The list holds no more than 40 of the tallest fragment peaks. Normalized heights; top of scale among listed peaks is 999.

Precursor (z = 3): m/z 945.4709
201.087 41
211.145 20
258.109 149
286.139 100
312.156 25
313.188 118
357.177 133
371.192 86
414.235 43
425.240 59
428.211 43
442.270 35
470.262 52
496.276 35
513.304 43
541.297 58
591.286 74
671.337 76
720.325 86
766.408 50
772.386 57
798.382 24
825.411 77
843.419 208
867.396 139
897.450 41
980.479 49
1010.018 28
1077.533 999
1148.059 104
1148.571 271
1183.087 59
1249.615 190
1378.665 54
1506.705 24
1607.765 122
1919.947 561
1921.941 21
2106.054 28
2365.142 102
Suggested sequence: VGEALAGMSVPSKTQETAPLFEQNSSR [secure, 99%]
Calculated monoisotopic mass: 2833.3916 Da
Explained intensity: 85%
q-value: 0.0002
Taxon: Nitrososphaera viennensis
Measured neutral mass: 2833.391 Da
Stretches of unproven order: V1-E3, G7-M8, P11-K13, Q23-R27
Explained peaks:
591.286  y5
720.325  y6 +E
867.396  y7 +F
980.479  y8 +L
1077.533  y9 +P
1148.571  y10 +A
1249.615  y11 +T
1378.665  y12 +E
1506.705  y13 +Q
1607.765  y14 +T
1919.947  y17 +PSK
1010.018  y18²⁺ +V
2106.054  y19 +S
2365.142  y22 +AGM
1183.087  y22²⁺
286.139  b3 +VGE
357.177  b4 +A
470.262  b5 +L
541.297  b6 +A
798.382  b9-H2O
897.450  b10-H2O
442.270  a5
513.304  a6
201.087  int. EA
211.145  int. PL
258.109  int. QE
313.188  int. PSK
371.192  int. GEAL
414.235  int. PSKT
671.337  int. PSKTQE

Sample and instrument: Sampled organism(s): Nitrososphaera viennensis EN76. Conditions of this sample: strain: EN76; material: cells; treatment: copper limitation (TETA chelator); time: 13 days; extract: TRIzol protein extract. Digestion: trypsin. Acquired on Q Exactive Plus. These are deconvoluted peaks, so an ion of higher charge, the precursor included, can appear at its 1+ m/z.